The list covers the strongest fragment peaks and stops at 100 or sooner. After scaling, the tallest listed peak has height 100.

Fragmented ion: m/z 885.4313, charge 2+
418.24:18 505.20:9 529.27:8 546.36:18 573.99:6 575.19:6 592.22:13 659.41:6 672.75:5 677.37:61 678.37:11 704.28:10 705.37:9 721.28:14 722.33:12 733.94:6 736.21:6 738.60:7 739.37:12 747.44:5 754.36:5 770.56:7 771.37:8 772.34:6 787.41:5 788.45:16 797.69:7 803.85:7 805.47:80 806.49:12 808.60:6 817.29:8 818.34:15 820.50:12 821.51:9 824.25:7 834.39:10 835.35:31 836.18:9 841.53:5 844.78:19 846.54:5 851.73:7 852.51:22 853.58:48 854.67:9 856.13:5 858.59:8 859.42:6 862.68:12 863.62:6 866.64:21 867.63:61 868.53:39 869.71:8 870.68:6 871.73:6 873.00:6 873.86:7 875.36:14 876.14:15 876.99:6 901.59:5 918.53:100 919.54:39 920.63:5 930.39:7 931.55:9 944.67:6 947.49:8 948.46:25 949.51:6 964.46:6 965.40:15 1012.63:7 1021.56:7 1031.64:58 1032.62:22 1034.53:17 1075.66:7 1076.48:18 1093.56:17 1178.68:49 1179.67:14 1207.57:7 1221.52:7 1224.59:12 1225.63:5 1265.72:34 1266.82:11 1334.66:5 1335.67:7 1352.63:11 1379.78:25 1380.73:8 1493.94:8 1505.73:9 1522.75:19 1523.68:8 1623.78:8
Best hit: M[Oxidation]ENNSFILQMQGITK
Reliability: 99%
Runners-up: n/a
Elemental formula: C75H124N20O25S2 | Monoisotopic mass: 1768.8488 Da | Precursor error: -0.4 ppm | Matched intensity: 63% | From protein: Putative multiple sugar transport system ATP-binding protein (SAMN02745229_01099, A0A1M5WP58) | Location: 1-15 | Residues whose order the peaks leave open: M1-E2, G12-I13
Fragment matches:
418.24 y(4)
505.20 b(4)
529.27 y(5)-NH3
546.36 y(5)
575.19 b(5)-NH3
592.22 b(5)
659.41 y(6)-H2O
677.37 y(6)
678.37 y(6) M+1
721.28 b(6)-H2O
739.37 b(6)
747.44 y(13)²⁺
787.41 y(7)-H2O
788.45 y(7)-NH3
805.47 y(7)
806.49 y(7) M+1
834.39 b(7)-H2O
835.35 b(7)-NH3
836.18 b(7)-NH3 M+1
852.51 b(7)
901.59 y(8)-NH3
918.53 y(8)
919.54 y(8) M+1
947.49 b(8)-H2O
948.46 b(8)-NH3
949.51 b(8)-NH3 M+1
965.40 b(8)
1031.64 y(9)
1032.62 y(9) M+1
1075.66 b(9)-H2O
1076.48 b(9)-NH3
1093.56 b(9)
1178.68 y(10)
1179.67 y(10) M+1
1207.57 b(10)-NH3
1224.59 b(10)
1225.63 b(10) M+1
1265.72 y(11)
1266.82 y(11) M+1
1334.66 b(11)-H2O
1335.67 b(11)-NH3
1352.63 b(11)
1379.78 y(12)
1380.73 y(12) M+1
1493.94 y(13)
1505.73 b(13)-NH3
1522.75 b(13)
1523.68 b(13) M+1
1623.78 b(14)

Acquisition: Synthetic consortia of gut-derived bacteria were grown as single cultures, pairwise cultures and four-member communities in YCFA medium with wheat straw fiber or fructose as the carbon source. Proteomes of cell pellets and supernatants were profiled to test how community partners, versus carbon source, shape each species' protein abundance and functional overlap. Sample details: medium: YCFA medium. The digest was prepared with trypsin. The fragmentation method was CID. Fragment masses are of low resolution, good to about 0.5 m/z.